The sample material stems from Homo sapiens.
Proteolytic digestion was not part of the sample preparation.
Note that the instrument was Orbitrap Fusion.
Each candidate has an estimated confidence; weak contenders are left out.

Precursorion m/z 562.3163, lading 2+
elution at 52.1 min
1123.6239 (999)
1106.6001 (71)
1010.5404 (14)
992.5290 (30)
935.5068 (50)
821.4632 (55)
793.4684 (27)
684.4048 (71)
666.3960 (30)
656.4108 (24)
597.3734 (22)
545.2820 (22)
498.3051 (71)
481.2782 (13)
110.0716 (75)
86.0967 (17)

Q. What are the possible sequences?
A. {"RLLDVSHNGL": 0.99}

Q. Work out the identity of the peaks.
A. {"parent+": 1123.62, "imm(H)": 110.07, "b6+": 684.40, "b4+": 498.31, "b7+": 821.46, "b8+": 935.51, "b9+": 992.53, "b6-H2O+": 666.40, "a7+": 793.47, "a6+": 656.41, "b5+": 597.37, "imm(L/I)": 86.10, "b4-NH3+": 481.28}

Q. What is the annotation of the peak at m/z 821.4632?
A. m/z 821.4632 is labelled b7+, which refers to the first 7 residues (RLLDVSH), charge 1+.